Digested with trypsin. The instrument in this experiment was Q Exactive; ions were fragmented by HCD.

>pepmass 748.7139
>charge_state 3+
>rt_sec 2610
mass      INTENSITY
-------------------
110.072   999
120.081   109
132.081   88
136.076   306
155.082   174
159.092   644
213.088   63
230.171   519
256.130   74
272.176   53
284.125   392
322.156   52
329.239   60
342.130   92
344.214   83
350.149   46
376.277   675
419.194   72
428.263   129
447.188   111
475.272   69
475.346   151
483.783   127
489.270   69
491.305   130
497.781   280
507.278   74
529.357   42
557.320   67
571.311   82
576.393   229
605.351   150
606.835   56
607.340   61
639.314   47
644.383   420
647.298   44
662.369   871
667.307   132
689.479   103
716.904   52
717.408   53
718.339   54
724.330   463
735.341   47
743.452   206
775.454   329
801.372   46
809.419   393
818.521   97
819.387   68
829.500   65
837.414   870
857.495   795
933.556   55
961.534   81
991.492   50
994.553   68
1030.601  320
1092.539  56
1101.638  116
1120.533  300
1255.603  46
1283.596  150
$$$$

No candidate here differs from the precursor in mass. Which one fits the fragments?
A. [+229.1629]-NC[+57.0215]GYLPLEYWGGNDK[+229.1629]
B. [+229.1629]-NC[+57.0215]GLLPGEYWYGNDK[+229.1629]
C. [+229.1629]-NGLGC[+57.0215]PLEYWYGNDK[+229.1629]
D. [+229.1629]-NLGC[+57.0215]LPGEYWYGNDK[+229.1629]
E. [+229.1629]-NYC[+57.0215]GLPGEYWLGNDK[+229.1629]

E, which is [+229.1629]-NYC[+57.0215]GLPGEYWLGNDK[+229.1629]. Series b and y, matched ions: 7 for A, 5 for B, 5 for C, 5 for D and 14 for E.

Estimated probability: 99%
Peak identities:
136.076: imm Y
155.082: internal PG
159.092: imm W
230.171: cleaved tag
284.125: internal PGE
322.156: internal YW-CO
344.214: b1+
350.149: internal YW
376.277: y1+
447.188: internal PGEY
489.270: b2-H2O+
491.305: y2+
507.278: b2+
605.351: y3+
639.314: a3+
662.369: y4+
667.307: b3+
724.330: b4+
775.454: y5+
809.419: a5+
837.414: b5+
961.534: y6+
991.492: b7+
1092.539: a8+
1120.533: b8+
1255.603: a9+
1283.596: b9+
Probably mixed in: [+229.1629]-VSLDVNHFAPDELTVK[+229.1629] (3+, m/z 748.09): y2+ 475.346, b3+ 529.357, y3+ 576.393, b4+ 644.383, y4+ 689.479, b5+ 743.452, y5+ 818.521, b6+ 857.495, b7+ 994.553, y7+ 1030.601, y8+ 1101.638